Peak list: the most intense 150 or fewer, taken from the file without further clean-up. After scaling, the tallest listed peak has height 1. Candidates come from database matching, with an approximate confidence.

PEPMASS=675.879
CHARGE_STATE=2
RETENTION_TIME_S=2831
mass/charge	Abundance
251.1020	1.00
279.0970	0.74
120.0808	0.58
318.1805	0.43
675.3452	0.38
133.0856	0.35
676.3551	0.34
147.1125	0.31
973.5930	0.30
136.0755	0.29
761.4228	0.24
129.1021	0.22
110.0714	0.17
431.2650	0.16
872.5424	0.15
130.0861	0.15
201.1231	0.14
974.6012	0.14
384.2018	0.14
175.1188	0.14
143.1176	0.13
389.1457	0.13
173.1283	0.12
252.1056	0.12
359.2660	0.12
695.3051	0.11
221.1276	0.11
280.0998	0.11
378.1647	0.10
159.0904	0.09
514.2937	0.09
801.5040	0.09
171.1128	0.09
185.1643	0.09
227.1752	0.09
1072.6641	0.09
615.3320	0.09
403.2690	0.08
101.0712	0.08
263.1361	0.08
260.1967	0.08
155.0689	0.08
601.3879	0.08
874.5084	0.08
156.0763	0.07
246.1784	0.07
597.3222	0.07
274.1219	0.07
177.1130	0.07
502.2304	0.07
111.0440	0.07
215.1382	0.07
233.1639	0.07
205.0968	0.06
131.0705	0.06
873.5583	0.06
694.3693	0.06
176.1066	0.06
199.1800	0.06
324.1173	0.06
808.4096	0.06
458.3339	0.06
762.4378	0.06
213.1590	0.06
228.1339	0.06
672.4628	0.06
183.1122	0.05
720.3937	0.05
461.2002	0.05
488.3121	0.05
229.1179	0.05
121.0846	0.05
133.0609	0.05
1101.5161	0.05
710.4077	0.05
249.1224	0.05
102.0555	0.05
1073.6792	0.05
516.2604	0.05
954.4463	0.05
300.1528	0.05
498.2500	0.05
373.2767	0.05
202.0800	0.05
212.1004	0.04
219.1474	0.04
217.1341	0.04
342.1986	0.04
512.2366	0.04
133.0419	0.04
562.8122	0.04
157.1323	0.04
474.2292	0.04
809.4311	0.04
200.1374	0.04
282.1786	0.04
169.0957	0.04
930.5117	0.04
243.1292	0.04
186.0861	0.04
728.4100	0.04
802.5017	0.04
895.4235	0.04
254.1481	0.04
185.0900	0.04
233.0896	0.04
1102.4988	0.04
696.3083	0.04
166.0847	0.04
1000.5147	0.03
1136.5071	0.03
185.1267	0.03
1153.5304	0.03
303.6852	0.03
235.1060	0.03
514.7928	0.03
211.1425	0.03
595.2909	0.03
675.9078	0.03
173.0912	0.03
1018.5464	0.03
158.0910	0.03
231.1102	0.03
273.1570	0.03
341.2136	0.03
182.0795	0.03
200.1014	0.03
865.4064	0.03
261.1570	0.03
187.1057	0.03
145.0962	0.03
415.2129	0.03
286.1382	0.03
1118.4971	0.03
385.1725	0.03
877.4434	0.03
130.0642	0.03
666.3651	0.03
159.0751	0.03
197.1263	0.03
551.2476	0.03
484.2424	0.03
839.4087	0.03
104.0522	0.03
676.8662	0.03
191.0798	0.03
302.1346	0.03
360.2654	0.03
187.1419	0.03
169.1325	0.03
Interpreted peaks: 147.1125 y1 | 246.1784 y2 | 359.2660 y3 | 458.3339 y4 | 672.4628 y6 | 801.5040 y7 | 872.5424 y8 | 973.5930 y9 | 1072.6641 y10 | 279.0970 b2 | 378.1647 b3 | 129.1021 y1-H2O | 130.0861 y1-NH3 | 461.2002 b4-H2O | 251.1020 a2 | 302.1346 int. TAE | 102.0555 imm(E) | 136.0755 imm(Y) | 252.1056 a2 iso1 | 280.0998 b2 iso1 | 802.5017 y7 iso1 | 974.6012 y9 iso1
Best hit: DYVTAETLVLVK - 99%
Modifications: none
Elemental formula: C62H103N13O20
Theoretical neutral mass: 1349.7442 Da
Cleavages seen: 9 of 11
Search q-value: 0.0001
Probably co-isolated: VFHPNVNSNGSIC(+57.02)LDILK, charge 3, m/z 676.35; its peaks: 260.1967 y2 | 384.2018 b3 | 601.3879 y5 | 694.3693 b6 | 761.4228 y6 | 808.4096 b7 | 874.5084 y7 | 1153.5304 b11

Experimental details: The biological material was derived from Arabidopsis thaliana. Enzyme: trypsin. Acquisition: HCD on LTQ.